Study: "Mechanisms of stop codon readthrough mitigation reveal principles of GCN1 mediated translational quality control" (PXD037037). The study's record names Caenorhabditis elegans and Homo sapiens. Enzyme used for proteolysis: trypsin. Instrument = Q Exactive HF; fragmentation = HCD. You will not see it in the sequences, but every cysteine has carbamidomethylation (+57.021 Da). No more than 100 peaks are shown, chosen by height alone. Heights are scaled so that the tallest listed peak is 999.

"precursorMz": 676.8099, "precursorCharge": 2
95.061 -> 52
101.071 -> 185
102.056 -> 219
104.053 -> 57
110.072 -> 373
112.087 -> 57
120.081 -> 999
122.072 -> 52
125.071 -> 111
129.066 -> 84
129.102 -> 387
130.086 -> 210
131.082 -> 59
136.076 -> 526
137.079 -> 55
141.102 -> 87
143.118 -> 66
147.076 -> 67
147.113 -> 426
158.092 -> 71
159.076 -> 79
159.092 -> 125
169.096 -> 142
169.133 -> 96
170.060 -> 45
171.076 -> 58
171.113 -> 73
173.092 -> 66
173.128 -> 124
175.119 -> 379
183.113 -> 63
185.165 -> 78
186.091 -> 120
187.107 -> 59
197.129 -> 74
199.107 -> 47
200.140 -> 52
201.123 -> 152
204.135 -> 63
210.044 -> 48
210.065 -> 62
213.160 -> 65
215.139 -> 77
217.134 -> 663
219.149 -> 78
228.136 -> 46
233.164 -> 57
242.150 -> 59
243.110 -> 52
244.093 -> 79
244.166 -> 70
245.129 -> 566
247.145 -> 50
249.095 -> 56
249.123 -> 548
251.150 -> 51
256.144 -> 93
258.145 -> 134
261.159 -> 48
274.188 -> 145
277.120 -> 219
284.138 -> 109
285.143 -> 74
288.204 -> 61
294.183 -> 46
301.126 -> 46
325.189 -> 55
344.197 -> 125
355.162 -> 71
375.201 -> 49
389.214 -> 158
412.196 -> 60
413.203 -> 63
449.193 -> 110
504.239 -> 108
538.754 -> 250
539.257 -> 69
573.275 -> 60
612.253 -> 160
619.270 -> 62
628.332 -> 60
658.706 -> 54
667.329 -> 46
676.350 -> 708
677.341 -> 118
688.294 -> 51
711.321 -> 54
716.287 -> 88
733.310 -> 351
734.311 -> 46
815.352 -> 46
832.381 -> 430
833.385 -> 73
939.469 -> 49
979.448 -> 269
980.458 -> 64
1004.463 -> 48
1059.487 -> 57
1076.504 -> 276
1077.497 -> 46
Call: FEPFVNDDNQK
Probability: 99%
Alternatives: n/a
Modified residues: none; Elemental formula: C60H85N15O21; Monoisotopic mass: 1351.6044 Da; Explained intensity: 41%; Bond coverage: 8 of 10; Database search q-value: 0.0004; Protein: Poly [ADP-ribose] polymerase tankyrase (tank-1, Q9TXQ1); Precursor neutral mass: 1351.605 Da; Order not fixed by the main ion series: F1-E2, N9-Q10
Annotation: 147.113 y1; 389.214 y3; 504.239 y4; 619.270 y5; 733.310 y6; 832.381 y7; 979.448 y8; 1076.504 y9; 538.754 y9^2+; 277.120 b2; 129.102 y1-H2O; 130.086 y1-NH3; 258.145 y2-NH3; 716.287 y6-NH3; 815.352 y7-NH3; 249.123 a2; 344.197 int(PFV); 688.294 int(PFVNDD); 101.071 immonium Q; 102.056 immonium E; 120.081 immonium F; 539.257 y9^2+ M+1; 734.311 y6 M+1; 833.385 y7 M+1; 980.458 y8 M+1